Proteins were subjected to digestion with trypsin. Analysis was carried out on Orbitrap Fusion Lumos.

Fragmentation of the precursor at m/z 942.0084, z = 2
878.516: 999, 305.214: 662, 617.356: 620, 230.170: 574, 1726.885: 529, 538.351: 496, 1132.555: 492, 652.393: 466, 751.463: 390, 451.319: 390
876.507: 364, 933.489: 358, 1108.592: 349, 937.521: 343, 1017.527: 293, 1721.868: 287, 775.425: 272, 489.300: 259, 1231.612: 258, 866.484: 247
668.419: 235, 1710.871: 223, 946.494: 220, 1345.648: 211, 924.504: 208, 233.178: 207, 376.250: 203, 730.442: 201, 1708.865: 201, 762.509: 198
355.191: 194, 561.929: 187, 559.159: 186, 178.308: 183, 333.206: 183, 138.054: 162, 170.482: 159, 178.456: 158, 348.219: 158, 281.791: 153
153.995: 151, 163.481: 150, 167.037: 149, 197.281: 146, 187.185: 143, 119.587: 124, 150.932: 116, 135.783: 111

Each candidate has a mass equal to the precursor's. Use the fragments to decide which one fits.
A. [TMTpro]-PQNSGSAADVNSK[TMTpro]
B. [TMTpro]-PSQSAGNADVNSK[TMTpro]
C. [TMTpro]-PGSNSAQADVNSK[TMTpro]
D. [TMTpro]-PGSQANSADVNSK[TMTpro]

B fits best.

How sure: 0.99
Peak identities:
305.214 cleaved tag
451.319 y(1)
489.300 b(2)
538.351 y(2)
617.356 b(3)
652.393 y(3)
751.463 y(4)
775.425 b(5)
866.484 y(5)
933.489 precursor-NH3++
937.521 y(6)
946.494 b(7)
1017.527 b(8)
1108.592 y(8)
1132.555 b(9)
1231.612 b(10)